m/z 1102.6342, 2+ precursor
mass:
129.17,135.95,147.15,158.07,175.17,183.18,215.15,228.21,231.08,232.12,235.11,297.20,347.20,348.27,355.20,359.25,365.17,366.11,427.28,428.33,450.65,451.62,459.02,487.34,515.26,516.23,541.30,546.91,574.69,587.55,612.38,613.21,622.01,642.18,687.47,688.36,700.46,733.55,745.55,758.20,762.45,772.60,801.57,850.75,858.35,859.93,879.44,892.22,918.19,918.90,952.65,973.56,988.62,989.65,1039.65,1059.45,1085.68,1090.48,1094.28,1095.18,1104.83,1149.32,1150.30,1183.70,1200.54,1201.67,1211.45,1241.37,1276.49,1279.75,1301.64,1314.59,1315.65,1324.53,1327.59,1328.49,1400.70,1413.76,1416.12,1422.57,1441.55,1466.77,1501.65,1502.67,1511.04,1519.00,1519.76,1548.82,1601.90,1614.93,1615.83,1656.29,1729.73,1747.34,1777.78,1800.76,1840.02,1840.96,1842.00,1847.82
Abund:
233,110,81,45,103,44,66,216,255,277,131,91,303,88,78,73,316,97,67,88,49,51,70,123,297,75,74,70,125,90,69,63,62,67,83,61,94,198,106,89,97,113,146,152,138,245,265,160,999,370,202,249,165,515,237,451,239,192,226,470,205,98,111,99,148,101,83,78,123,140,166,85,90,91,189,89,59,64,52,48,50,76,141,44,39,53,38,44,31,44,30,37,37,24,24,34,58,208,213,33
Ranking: {"VKHPSEIVNVGDEITVKVLK": 0.98}
Elemental formula: C99H170N26O30
Error: -1.7 ppm
Share of listed intensity explained: 17%
Bonds covered: 9 of 19
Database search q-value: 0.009
Precursor neutral mass: 2203.254 Da
Order not shown by the fragments: V1-K2, P4-I7, V10-I14, T15-V16, V18-L19
Peak assignments: 365.17 b(3) | 347.20 b(3)-H2O | 1085.68 b(10)-H2O | 129.17 y(1)-H2O | 228.21 b(2) | 1200.54 y(11) | 487.34 y(4) | 1201.67 y(11) iso1 | 1183.70 y(11)-NH3 | 366.11 b(3) iso1 | 1314.59 y(12) | 687.47 y(6) | 147.15 y(1) | 359.25 y(3) | 1413.76 y(13) | 1840.02 y(17) | 1601.90 b(15)-NH3

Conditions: Peptides were generated by digestion with trypsin. Fragment spectra were generated by HCD and measured on Orbitrap Fusion. Fragment m/z values are accurate only to about 0.5.